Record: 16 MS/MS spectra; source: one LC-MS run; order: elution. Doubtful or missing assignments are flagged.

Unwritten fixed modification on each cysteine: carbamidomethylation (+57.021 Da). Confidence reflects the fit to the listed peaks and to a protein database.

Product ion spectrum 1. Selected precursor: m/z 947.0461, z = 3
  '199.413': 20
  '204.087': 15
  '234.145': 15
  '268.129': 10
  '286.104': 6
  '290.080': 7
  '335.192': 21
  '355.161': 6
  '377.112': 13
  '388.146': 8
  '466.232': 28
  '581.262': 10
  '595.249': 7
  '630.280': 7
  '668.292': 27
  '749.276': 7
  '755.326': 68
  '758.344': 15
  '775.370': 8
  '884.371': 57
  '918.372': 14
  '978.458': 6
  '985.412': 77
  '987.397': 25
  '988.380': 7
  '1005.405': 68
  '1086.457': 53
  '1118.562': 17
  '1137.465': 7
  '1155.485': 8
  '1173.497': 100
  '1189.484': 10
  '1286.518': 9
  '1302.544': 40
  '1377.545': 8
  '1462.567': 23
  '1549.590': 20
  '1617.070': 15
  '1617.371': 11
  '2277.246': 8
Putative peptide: SGAGDKNQCSPSTSCESTTESSDMTSK
Est. probability: 99%
Mods: only the fixed ones | Chemical formula: C106H175N33O52S3 | Precursor mass error: -2.2 ppm | Matched intensity: 83% | Protein's organism: Schistosoma mansoni
Annotation: 1173.50: y11, 985.41: y9, 1005.41: b10, 755.33: y7, 884.37: y8, 1086.46: y10, 1302.54: y12, 466.23: y4, 668.29: y6, 987.40: b10-H2O, 1462.57: y13, 335.19: y3, 1549.59: y14, 758.34: b8, 234.15: y2, 918.37: b9, 377.11: int SCE, 581.26: y5, 1189.48: b12, 388.15: b5, 1155.49: y11-H2O, 630.28: b7, 595.25: b12++, 988.38: b10-NH3, 290.08: int CE

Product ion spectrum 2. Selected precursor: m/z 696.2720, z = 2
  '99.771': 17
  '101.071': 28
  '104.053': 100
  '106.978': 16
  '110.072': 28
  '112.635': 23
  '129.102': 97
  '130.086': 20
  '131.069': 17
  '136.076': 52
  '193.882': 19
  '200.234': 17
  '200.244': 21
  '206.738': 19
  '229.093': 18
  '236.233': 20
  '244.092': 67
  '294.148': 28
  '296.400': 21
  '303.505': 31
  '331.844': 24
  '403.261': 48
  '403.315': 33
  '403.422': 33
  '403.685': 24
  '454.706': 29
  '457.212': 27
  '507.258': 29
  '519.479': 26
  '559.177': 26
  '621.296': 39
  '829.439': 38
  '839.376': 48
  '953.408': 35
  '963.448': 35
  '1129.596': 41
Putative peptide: QDMNSMNNYM[+15.9949]K
Est. probability: 90%
Mods: oxidation on M10 | Chemical formula: C54H86N16O21S3 | Precursor mass error: -1.5 ppm | Matched intensity: 50% | Protein's organism: Schistosoma mansoni
Annotation: 104.05: M immonium, 129.10: y1-H2O, 244.09: b2, 136.08: Y immonium, 839.38: y7-CH4SO, 621.30: y5-CH4SO, 953.41: y8-CH4SO, 507.26: y4-CH4SO, 101.07: a1, 294.15: y2, 457.21: y3, 559.18: b5-NH3, 130.09: y1-NH3

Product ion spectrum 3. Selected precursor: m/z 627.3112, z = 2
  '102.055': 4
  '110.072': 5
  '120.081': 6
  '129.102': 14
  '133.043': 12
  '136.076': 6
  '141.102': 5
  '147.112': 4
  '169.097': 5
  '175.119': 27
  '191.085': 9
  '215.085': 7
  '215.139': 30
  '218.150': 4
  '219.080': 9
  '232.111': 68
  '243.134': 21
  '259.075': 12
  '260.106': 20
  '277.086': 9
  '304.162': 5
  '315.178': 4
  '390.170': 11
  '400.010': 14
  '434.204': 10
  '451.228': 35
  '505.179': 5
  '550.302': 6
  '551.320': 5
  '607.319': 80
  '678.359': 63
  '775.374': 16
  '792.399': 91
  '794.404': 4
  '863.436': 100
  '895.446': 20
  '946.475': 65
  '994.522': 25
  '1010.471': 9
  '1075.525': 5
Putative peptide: CVVTNEYGLAK
Est. probability: 95%
Mods: only the fixed ones | Chemical formula: C54H88N14O18S | Precursor mass error: -3.4 ppm | Matched intensity: 22% | Protein's organism: Schistosoma mansoni
Annotation: 232.11: a2, 994.52: y9, 260.11: b2, 895.45: y8, 129.10: y1-H2O, 133.04: a1, 136.08: Y immonium, 551.32: y5, 102.06: E immonium, 794.40: y7, 218.15: y2, 147.11: y1
Probable second peptide in the scan: LEM[+15.9949]ANAGVFER, charge 2, m/z 626.80; its peaks: 175.12: y1, 243.13: b2, 304.16: y2, 390.17: b3, 451.23: y3, 550.30: y4, 607.32: y5, 678.36: y6, 792.40: y7, 863.44: y8, 1010.47: y9

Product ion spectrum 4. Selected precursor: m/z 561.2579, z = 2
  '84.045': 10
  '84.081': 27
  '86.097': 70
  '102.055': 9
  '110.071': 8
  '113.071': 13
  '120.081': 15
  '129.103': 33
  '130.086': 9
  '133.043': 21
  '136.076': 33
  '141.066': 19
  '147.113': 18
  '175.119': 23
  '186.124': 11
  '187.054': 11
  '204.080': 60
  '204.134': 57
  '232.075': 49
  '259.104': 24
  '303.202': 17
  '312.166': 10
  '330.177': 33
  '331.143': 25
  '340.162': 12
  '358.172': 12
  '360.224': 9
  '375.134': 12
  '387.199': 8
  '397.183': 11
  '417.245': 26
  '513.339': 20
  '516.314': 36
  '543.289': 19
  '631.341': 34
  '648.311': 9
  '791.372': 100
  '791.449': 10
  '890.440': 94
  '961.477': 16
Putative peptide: CAVCDVLER
Est. probability: 99%
Mods: only the fixed ones | Chemical formula: C44H76N14O16S2 | Precursor mass error: +0.7 ppm | Matched intensity: 57% | Protein's organism: Schistosoma mansoni
Annotation: 791.37: y6, 890.44: y7, 86.10: L/I immonium, 204.08: a2, 232.08: b2, 516.31: y4, 631.34: y5, 417.25: y3, 331.14: b3, 175.12: y1, 133.04: a1, 961.48: y8, 375.13: int VCD, 84.05: E-H2O immonium, 102.06: E immonium

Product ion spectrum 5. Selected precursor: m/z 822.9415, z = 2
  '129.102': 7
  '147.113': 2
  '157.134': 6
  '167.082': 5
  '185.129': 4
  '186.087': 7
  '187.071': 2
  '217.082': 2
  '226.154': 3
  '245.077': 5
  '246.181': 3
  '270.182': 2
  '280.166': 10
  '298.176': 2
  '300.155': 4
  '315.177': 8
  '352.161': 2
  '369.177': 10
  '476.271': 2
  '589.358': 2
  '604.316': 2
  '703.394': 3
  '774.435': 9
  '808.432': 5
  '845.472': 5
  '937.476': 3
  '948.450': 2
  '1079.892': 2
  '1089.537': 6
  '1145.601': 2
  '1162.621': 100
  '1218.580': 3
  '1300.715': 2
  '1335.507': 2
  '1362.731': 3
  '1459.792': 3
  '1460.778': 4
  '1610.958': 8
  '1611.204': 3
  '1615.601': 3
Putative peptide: NAPSIPKENFSALTR
Est. probability: 90%
Mods: none | Chemical formula: C72H117N21O23 | Precursor mass error: +3.2 ppm | Matched intensity: 58% | Protein's organism: Schistosoma mansoni
Annotation: 1162.62: y10, 280.17: int PSI-H2O, 186.09: b2, 157.13: int AL-CO, 808.43: y7, 185.13: int AL, 1459.79: y13, 1362.73: y12, 937.48: y8, 226.15: int PK, 1145.60: y10-NH3, 352.16: b4-H2O, 298.18: int PSI

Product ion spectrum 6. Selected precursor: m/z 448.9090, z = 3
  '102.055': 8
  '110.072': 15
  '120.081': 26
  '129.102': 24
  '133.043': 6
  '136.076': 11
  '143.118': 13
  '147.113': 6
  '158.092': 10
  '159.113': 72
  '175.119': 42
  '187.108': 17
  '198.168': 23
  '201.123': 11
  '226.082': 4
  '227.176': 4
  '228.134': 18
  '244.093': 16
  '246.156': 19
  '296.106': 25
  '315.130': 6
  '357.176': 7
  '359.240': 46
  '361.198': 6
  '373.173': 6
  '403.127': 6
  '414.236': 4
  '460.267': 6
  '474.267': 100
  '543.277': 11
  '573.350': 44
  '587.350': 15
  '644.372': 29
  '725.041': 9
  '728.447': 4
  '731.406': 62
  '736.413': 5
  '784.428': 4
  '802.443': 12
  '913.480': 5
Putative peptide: SVINEASGLDIAR
Est. probability: 99%
Mods: none | Chemical formula: C56H97N17O21 | Precursor mass error: +0.5 ppm | Matched intensity: 68% | Protein's organism: Schistosoma mansoni
Annotation: 474.27: y4, 159.11: a2, 731.41: y7, 359.24: y3, 175.12: y1, 644.37: y6, 246.16: y2, 228.13: int IN, 187.11: b2, 244.09: int NE, 587.35: y5, 802.44: y8, 543.28: b5, 158.09: y1-NH3, 102.06: E immonium, 357.18: int INE, 315.13: int NEA, 373.17: int SGLD, 913.48: y9-H2O, 414.24: b4, 226.08: int NE-H2O, 784.43: y8-H2O

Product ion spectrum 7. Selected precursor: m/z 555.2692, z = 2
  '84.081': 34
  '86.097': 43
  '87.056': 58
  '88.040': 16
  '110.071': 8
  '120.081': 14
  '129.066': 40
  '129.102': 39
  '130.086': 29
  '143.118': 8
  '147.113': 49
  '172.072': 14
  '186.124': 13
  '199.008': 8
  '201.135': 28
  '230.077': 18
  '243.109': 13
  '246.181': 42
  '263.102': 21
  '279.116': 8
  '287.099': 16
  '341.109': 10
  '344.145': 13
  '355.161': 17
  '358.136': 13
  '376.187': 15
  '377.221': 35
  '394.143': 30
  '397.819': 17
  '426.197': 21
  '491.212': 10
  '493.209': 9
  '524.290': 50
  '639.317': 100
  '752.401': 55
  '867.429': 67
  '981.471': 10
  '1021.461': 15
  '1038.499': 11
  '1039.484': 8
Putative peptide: AGNDLDFMVK
Est. probability: 99%
Mods: none | Chemical formula: C48H76N12O16S | Precursor mass error: +1.4 ppm | Matched intensity: 88%
Annotation: 639.32: y5, 867.43: y7, 87.06: N immonium, 752.40: y6, 524.29: y4, 147.11: y1, 86.10: L/I immonium, 246.18: y2, 129.07: b2, 129.10: y1-H2O, 377.22: y3, 84.08: K-NH3 immonium, 394.14: int DFM, 130.09: y1-NH3, 263.10: int DF, 230.08: int ND, 88.04: D immonium, 287.10: int GND, 1021.46: y9-NH3, 376.19: int LDF, 172.07: int GN, 120.08: F immonium, 344.15: int DLD, 243.11: b3, 358.14: b4, 1038.50: y9, 491.21: int DLDF, 341.11: b4-NH3, 981.47: y8, 493.21: int DFMV, 279.12: int FM

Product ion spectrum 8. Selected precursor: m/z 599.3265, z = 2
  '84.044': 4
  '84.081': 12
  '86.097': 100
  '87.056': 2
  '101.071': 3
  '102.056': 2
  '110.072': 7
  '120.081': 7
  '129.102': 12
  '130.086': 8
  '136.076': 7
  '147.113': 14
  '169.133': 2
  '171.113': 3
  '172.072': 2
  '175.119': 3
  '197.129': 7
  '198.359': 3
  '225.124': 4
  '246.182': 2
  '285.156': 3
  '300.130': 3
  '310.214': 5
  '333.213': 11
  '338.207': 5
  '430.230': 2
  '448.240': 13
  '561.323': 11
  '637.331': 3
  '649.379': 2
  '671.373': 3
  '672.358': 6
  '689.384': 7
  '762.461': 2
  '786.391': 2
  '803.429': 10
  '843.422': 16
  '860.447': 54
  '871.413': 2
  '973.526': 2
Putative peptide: [-17.0265]-QLIGNQLDSVK
Est. probability: 99%
Mods: cyclisation to pyroglutamate on the N-terminus | Chemical formula: C52H88N14O18 | Precursor mass error: -1.4 ppm | Matched intensity: 89% | Protein's organism: Schistosoma mansoni
Annotation: 86.10: L/I immonium, 860.45: y8, 843.42: y8-NH3, 147.11: y1, 448.24: y4, 84.08: K-NH3 immonium, 129.10: y1-H2O, 561.32: y5, 333.21: y3, 803.43: y7, 130.09: y1-NH3, 689.38: y6, 197.13: a2, 672.36: y6-NH3, 338.21: b3, 310.21: a3, 225.12: b2, 84.04: a1, 101.07: Q immonium, 637.33: b6, 671.37: y6-H2O, 300.13: int GNQ, 285.16: int IGN, 171.11: int IG, 87.06: N immonium, 246.18: y2, 973.53: y9, 172.07: int GN, 430.23: y4-H2O

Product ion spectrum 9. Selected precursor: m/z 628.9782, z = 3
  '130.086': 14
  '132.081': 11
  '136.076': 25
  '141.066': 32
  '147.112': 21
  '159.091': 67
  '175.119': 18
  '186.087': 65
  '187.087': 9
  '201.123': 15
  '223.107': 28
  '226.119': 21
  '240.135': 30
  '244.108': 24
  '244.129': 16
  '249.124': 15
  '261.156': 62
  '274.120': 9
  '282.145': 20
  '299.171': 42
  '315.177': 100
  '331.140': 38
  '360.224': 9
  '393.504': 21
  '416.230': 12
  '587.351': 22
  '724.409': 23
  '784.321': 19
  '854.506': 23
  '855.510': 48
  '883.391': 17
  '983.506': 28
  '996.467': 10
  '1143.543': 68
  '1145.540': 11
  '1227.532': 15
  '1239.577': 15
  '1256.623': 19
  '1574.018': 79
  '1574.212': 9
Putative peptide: NALSGWLCMQHNLVNK
Est. probability: 99%
Mods: only the fixed ones | Chemical formula: C81H129N25O23S2 | Precursor mass error: -0.4 ppm | Matched intensity: 50% | Protein's organism: Schistosoma mansoni
Annotation: 1143.54: y9, 159.09: W immonium, 186.09: b2, 261.16: y2, 299.17: b3, 331.14: int SGW, 983.51: y8, 244.11: int GW, 724.41: y6, 587.35: y5, 147.11: y1, 282.15: b3-NH3, 1256.62: y10, 244.13: y2-NH3, 201.12: int LS, 130.09: y1-NH3, 360.22: y3, 274.12: int LC

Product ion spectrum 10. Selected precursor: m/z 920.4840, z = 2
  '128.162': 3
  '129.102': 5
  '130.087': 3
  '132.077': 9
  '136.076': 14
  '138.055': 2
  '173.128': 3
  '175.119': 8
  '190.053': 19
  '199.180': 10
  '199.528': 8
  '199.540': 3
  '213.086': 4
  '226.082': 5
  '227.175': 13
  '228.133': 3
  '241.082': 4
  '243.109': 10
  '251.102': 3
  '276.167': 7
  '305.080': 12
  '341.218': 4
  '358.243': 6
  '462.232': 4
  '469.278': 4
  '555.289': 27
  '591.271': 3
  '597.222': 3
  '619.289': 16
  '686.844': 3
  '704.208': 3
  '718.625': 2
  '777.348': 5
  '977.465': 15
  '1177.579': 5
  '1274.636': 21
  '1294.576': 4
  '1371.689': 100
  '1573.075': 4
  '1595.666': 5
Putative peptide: ILNQPPSLSIWEGETR
Est. probability: 99%
Mods: none | Chemical formula: C82H130N22O26 | Precursor mass error: +0.4 ppm | Matched intensity: 56%
Annotation: 1371.69: y12, 1274.64: y11, 977.47: y8, 227.18: b2, 199.18: a2, 243.11: int NQ, 175.12: y1, 276.17: y2, 1177.58: y10, 777.35: y6, 462.23: y4, 341.22: b3, 469.28: b4, 591.27: y5, 228.13: int LN

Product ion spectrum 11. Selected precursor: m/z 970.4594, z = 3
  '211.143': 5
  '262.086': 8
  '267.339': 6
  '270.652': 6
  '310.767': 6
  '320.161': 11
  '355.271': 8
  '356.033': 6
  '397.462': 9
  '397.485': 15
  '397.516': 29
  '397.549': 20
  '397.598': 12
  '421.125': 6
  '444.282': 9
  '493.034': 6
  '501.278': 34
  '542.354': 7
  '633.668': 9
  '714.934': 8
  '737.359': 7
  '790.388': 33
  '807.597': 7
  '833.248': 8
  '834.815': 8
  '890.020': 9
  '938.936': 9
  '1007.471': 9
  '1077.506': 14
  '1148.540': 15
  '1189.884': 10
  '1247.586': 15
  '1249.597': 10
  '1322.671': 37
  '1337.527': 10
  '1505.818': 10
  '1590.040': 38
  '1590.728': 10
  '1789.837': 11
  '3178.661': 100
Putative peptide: NM[+15.9949]ITGANQMECAILVVAATDGTMPQTR
Est. probability: 85%
Next best: NMITGANQM[+15.9949]ECAILVVAATDGTMPQTR 5%
Mods: oxidation on M2 | Chemical formula: C118H201N35O42S4 | Precursor mass error: +0.4 ppm | Matched intensity: 19% | Protein's organism: Schistosoma mansoni
Annotation, taking the likeliest candidate: 501.28: y4, 790.39: y7, 1148.54: y11, 1077.51: y10, 1337.53: b12, 262.09: b2

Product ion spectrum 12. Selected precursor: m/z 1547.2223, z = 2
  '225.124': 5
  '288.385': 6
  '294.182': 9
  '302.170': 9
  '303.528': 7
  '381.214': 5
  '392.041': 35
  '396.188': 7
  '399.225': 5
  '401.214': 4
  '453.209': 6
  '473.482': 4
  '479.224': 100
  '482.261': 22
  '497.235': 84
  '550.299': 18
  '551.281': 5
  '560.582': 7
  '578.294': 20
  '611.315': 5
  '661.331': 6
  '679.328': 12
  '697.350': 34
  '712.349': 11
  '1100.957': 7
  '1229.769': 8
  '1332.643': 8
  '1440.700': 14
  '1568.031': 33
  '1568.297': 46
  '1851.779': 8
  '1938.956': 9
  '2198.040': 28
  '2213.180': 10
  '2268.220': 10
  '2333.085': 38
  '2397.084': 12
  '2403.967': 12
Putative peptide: [-17.0265]-QIGNTVTPTVTFTMDGDKMTM[+15.9949]LTESTFK
Est. probability: 45%
Next best: [-17.0265]-QIGNTVTPTVTFTMDGDKM[+15.9949]TMLTESTFK 35%; [-17.0265]-QIGNTVTPTVTFTM[+15.9949]DGDKMTMLTESTFK 5%
Protein's organism: Schistosoma mansoni
Annotation, taking the likeliest candidate: 479.22: b5-H2O, 497.24: b5, 697.35: b7, 482.26: y4, 578.29: b6-H2O, 1440.70: y13-CH4SO, 2397.08: y21, 712.35: y6, 302.17: int TVT, 294.18: y2, 1332.64: y11, 396.19: b4, 399.23: int TVTP, 611.32: y5, 225.12: b2

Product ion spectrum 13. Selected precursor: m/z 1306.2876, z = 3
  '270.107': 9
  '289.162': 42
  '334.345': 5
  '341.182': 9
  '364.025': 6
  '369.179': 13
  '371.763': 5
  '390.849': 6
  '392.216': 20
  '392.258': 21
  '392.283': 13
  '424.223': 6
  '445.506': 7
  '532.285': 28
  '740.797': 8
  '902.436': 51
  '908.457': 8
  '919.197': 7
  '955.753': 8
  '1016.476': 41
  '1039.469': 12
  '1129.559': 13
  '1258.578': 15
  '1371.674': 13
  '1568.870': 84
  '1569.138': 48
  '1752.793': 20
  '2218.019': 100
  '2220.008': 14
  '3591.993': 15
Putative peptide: FIYANNSIDYGMPIVPGDVVGCYLEINPSADKDNR
Est. probability: 60%
Annotation: 902.44: y8, 289.16: y2, 1016.48: y9, 532.29: y4, 1258.58: b11, 1129.56: y10, 369.18: int VPGD, 270.11: int PGD, 424.22: b3

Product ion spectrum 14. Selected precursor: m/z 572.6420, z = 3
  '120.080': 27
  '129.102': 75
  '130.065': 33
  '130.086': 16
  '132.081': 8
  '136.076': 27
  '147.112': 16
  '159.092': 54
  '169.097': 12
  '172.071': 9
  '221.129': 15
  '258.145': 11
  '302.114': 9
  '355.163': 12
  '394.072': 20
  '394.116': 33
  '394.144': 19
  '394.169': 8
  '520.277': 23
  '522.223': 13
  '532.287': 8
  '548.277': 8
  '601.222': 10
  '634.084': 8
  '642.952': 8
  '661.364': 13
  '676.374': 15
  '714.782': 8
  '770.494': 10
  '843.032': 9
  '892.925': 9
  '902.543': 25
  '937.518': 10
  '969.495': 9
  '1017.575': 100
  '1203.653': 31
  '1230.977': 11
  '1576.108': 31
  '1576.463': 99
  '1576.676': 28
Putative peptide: VNGELWDLLRPFEK
Est. probability: 90%
Mods: none | Chemical formula: C80H122N20O22 | Precursor mass error: -0.0 ppm | Matched intensity: 44%
Annotation: 1017.58: y8, 129.10: y1-H2O, 159.09: W immonium, 1203.65: y9, 120.08: F immonium, 902.54: y7, 520.28: y4, 147.11: y1, 130.09: y1-NH3, 676.37: y5, 258.15: y2-H2O

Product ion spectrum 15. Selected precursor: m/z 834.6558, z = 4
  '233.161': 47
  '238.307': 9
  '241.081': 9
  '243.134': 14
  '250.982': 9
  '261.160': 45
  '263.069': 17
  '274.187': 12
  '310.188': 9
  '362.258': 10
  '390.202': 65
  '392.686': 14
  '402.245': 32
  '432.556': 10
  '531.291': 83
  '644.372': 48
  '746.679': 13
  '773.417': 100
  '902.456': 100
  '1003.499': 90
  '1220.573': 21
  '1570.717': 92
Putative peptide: FLEIYKDEAERFDTVLM[+15.9949]DTTEELEQVR
Est. probability: 90%
Mods: oxidation on M17 | Chemical formula: C146H227N35O52S | Precursor mass error: +0.8 ppm | Matched intensity: 74%
Annotation: 902.46: y7, 773.42: y6, 1003.50: y8, 531.29: y4, 390.20: b3, 644.37: y5, 261.16: b2, 402.25: y3, 1220.57: b10-H2O, 263.07: int M[+15.9949]D, 243.13: int LE, 274.19: y2

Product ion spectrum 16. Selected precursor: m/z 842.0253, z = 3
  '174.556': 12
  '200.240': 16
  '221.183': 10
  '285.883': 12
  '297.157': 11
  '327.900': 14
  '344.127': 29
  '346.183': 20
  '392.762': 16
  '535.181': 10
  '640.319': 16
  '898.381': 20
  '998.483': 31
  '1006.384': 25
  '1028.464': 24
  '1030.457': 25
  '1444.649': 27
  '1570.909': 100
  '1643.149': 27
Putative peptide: EGGVESGGM[+15.9949]ADPMDIFQM[+15.9949]FFGGGR
Est. probability: 45%
Next best: EGGVESGGMADPM[+15.9949]DIFQM[+15.9949]FFGGGR 10%; EGGVESGGM[+15.9949]ADPM[+15.9949]DIFQMFFGGGR 5%
Annotation, taking the likeliest candidate: 998.48: y9-CH4SO, 1006.38: b11, 346.18: y4, 898.38: y8-NH3, 640.32: y6

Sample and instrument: The biological source of the sample is Schistosoma mansoni. Recorded for this sample: material: esophageal fragment; time: adult, 45 days after mouse infection. Proteolysis was carried out with trypsin.